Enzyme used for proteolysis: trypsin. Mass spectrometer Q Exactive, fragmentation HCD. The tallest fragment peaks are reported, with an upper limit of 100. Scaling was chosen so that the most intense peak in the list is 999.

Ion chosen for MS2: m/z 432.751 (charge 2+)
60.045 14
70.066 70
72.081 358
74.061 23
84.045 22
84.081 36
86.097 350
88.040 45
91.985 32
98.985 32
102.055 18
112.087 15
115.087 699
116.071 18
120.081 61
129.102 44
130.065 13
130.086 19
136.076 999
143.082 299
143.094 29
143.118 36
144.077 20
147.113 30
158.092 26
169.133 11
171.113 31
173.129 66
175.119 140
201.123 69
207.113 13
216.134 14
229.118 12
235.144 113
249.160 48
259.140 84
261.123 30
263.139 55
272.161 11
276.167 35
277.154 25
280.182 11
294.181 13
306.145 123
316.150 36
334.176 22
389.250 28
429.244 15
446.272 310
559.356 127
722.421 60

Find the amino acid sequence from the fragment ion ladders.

Charge 2+ and m/z 432.751 put the neutral mass of the precursor at 863.487 Da.

y ions in order from the C-terminus, measured from water plus a proton (19.018):
y1 175.119: +156.101 = R
y2 276.167: +101.048 = T
y3 389.250: +113.083 = L/I
y4 446.272: +57.022 = G
y5 559.356: +113.084 = L/I
y6 722.421: +163.065 = Y
Intact peptide (MH+) less the final y ion: 142.07 = tentatively A + A

The b ladder begins at 1.007 (a proton) and is read from the N-terminus:
b? 143.082: +142.075 = tentatively A + A
b? 306.145: +163.063 = Y

Reading, N- to C-terminus: [142.075 Da]YLGLTR (unresolved stretches are given as masses). Read L as L or I.

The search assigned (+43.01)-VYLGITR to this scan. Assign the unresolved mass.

Gap 142.075 -> (+43.01)-V (142.074)
Its calculated mass is 863.487 Da, and the precursor gives 863.487.

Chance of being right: 0.90
Fragment annotation: 175.119 y1+, 276.167 y2+, 389.250 y3+, 446.272 y4+, 559.356 y5+, 280.182 y5++, 722.421 y6+, 143.082 b1+, 306.145 b2+, 158.092 y1-NH3+, 259.140 y2-NH3+, 429.244 y4-NH3+, 115.087 a1+, 143.118 int(LG-CO), 171.113 int(LG), 249.160 int(YL-CO), 272.161 int(GIT), 277.154 int(YL), 334.176 int(YLG), 72.081 V immonium, 74.061 T immonium, 86.097 L/I immonium, 112.087 R-NH3 immonium, 136.076 Y immonium